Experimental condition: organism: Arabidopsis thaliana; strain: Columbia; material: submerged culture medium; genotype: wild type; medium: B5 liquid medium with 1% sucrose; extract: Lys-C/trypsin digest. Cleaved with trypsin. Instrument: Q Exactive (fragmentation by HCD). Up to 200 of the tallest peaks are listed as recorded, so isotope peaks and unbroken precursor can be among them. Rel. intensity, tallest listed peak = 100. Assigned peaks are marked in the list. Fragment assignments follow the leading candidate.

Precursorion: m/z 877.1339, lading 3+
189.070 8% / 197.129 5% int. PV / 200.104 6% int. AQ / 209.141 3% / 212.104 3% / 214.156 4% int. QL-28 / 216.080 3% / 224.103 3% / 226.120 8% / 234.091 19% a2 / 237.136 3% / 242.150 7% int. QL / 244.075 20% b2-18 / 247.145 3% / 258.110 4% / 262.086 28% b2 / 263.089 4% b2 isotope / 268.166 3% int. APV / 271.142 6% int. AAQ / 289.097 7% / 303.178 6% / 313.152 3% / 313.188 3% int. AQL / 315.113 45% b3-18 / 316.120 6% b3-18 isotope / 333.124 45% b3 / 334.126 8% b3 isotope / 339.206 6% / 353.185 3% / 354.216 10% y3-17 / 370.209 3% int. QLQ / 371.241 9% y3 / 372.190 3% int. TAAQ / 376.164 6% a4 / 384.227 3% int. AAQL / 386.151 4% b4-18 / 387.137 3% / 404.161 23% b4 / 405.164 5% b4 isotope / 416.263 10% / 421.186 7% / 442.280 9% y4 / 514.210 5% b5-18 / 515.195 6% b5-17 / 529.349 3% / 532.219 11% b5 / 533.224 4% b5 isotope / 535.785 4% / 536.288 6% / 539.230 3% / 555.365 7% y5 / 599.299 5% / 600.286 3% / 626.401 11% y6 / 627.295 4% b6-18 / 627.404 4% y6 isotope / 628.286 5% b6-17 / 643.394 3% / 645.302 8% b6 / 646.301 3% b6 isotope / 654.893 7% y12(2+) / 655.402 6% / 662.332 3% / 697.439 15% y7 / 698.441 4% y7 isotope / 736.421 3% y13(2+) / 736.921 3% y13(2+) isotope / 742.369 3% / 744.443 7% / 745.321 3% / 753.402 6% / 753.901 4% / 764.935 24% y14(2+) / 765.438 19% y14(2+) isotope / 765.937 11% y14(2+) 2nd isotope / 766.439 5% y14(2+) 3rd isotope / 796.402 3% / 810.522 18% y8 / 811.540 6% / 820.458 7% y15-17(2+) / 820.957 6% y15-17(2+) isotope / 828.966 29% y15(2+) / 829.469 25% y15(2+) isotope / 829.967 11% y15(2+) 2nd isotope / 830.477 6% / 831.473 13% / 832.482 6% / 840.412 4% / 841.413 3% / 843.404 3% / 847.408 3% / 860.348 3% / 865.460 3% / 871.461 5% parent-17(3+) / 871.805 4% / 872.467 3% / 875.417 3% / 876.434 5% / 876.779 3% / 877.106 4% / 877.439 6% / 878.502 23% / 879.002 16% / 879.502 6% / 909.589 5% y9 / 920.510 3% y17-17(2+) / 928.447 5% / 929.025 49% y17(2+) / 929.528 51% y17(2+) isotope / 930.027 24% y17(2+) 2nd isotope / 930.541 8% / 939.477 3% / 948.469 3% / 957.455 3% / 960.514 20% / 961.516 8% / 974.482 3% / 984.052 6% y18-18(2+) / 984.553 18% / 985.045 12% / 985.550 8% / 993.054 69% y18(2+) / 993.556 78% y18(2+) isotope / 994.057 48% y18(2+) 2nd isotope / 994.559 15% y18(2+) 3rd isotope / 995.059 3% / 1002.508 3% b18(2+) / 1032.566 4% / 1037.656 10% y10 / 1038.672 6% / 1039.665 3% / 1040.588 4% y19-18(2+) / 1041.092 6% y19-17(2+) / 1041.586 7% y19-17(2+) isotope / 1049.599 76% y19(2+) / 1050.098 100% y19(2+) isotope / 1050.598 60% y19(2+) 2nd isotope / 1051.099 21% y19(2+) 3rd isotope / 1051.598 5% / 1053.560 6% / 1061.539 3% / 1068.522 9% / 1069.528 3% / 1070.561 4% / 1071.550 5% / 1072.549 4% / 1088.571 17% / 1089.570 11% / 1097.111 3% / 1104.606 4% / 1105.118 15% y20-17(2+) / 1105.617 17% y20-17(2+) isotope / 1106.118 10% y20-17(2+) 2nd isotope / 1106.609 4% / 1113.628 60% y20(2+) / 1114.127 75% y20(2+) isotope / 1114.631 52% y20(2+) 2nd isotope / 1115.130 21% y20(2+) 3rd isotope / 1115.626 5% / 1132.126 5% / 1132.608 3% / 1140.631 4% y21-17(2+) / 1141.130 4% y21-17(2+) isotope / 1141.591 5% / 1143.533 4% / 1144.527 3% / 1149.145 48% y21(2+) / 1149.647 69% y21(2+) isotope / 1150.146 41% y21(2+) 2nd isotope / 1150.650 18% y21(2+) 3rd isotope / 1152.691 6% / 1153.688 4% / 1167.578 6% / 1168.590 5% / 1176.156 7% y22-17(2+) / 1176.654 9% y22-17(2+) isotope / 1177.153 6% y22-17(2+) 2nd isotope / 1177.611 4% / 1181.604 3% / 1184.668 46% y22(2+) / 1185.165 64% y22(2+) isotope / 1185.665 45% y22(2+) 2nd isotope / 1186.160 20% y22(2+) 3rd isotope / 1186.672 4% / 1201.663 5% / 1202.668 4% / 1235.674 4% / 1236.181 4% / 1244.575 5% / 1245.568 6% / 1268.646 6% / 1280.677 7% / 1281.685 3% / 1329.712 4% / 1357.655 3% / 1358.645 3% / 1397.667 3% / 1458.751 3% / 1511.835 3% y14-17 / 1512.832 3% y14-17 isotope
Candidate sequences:
#1 C[+57.0215]TAAQLQTVQGYRDQVLAALAPVR [0.99]
PTMs: carbamidomethylation on C1; Monoisotopic mass: 2628.3806 Da; Error: -0.3 ppm; Backbone bonds with an ion: 18 of 23; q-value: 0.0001; Precursor neutral mass: 2628.380 Da
Probably co-isolated: NANDGMSLAQTAEGALQESTNILQR, 3+, precursor 878.09. Ions: y2 303.178, y3 416.263, y4 529.349, y5 643.394, y6 744.443, y7 831.473, y8 960.514, y9 1088.571, y10 1201.663, y12 1329.712, y13 1458.751